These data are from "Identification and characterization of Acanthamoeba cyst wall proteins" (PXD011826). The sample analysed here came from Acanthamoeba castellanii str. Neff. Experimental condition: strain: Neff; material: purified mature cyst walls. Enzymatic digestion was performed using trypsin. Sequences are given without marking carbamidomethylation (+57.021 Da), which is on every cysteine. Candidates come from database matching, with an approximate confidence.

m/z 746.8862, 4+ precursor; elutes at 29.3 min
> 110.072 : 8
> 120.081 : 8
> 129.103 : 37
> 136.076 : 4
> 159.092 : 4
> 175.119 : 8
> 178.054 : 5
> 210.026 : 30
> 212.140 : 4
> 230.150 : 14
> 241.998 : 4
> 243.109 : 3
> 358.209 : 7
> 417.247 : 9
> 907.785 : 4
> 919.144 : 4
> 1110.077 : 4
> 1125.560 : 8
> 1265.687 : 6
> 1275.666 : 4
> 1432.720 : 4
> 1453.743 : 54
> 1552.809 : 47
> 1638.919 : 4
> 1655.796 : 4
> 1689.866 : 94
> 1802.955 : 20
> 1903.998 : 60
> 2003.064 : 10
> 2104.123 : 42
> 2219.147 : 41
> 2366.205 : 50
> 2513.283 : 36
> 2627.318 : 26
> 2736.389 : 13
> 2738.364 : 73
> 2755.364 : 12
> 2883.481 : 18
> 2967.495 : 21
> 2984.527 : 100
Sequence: TKQNFFDTVTLHVGNRPGPLTEDIER (0.99)
Modified residues: none
Molecular formula: C131H206N38O42
Calculated monoisotopic mass: 2983.5152 Da
Mass error: +0.2 ppm
Bonds covered: 15 of 25
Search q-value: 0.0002
Protein match: DUF2267 domain-containing protein (ACA1_289850, L8HJ38)
Residues: 97-122
Species: Acanthamoeba castellanii
Neutral mass: 2983.516 Da
Stretches of unproven order: G14-D23, I24-E25
Peaks accounted for:
* 110.072 = immonium H
* 120.081 = immonium F
* 175.119 = y1
* 212.140 = b2-H2O
* 230.150 = b2
* 243.109 = internal-QN
* 358.209 = b3
* 417.247 = y3
* 1110.077 = y20++
* 1432.720 = b12
* 1453.743 = y13
* 1552.809 = y14
* 1689.866 = y15
* 1802.955 = y16
* 1903.998 = y17
* 2003.064 = y18
* 2104.123 = y19
* 2219.147 = y20
* 2366.205 = y21
* 2513.283 = y22
* 2627.318 = y23
* 2738.364 = y24-NH3
* 2755.364 = y24
* 2883.481 = y25
* 2984.527 = parent